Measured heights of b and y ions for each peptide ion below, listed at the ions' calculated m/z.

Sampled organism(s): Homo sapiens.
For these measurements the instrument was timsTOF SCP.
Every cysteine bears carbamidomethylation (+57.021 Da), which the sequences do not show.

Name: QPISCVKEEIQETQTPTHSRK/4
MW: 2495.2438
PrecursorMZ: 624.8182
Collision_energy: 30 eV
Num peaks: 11
390.246 76 y3
477.759 49 y8(2+)
527.305 56 y4
528.283 61 y9(2+)
592.805 100 y10(2+)
628.353 14 y5
656.832 53 y11(2+)
725.405 23 y6
826.453 34 y7
842.418 33 y14(2+)
956.000 32 y16(2+)

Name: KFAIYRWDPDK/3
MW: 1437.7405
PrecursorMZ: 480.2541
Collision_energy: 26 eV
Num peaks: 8
262.140 35 y2
359.193 100 y3
474.219 58 y4
540.785 71 b8(2+)
582.296 60 y9(2+)
589.311 76 b9(2+)
655.830 57 y10(2+)
979.463 29 y7

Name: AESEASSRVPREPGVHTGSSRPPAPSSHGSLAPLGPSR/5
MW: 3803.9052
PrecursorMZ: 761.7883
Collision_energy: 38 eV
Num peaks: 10
313.685 100 y6(2+)
416.225 46 y4
546.301 46 y11(2+)
626.362 48 y6
697.399 36 y7
727.355 58 b14(2+)
810.483 32 y8
954.537 19 y10
1008.024 46 y21(2+)
1091.596 44 y11